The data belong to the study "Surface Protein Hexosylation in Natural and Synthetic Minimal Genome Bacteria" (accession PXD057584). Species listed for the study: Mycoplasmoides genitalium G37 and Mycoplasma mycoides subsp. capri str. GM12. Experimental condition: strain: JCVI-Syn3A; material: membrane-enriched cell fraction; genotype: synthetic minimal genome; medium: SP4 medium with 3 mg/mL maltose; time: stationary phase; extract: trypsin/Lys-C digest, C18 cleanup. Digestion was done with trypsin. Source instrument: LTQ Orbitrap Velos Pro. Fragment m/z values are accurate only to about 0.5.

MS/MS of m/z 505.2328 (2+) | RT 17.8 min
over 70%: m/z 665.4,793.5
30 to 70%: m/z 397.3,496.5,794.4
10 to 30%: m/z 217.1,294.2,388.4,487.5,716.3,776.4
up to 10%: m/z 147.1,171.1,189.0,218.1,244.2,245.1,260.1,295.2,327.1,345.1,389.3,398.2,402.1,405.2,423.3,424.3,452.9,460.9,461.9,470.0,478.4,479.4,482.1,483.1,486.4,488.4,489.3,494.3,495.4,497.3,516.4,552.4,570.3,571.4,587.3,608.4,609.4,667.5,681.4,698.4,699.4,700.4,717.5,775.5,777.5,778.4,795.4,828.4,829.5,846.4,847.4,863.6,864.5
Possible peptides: {"SEQGNAEFK": "99%"}
Chemical formula: C42H64N12O17
Theoretical neutral mass: 1008.4512 Da
Precursor mass error: -0.2 ppm
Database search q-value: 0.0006
Peptide ends: one end was not made by the enzyme
Order not fixed by the main ion series: F8-K9
Peak identities: 294.2 = y2 | 423.3 = y3 | 494.3 = y4 | 608.4 = y5 | 665.4 = y6 | 793.5 = y7 | 397.3 = y7²⁺ | 461.9 = y8²⁺ | 217.1 = b2 | 345.1 = b3 | 402.1 = b4 | 516.4 = b5 | 587.3 = b6 | 716.3 = b7 | 776.4 = y7-NH3 | 388.4 = y7-H2O²⁺ | 570.3 = b6-NH3 | 699.4 = b7-NH3 | 846.4 = b8-NH3 | 496.5 = precursor-H2O²⁺ | 424.3 = y3+i | 571.4 = b6-NH3+i | 609.4 = y5+i | 700.4 = b7-NH3+i | 717.5 = b7+i | 777.5 = y7-NH3+i | 794.4 = y7+i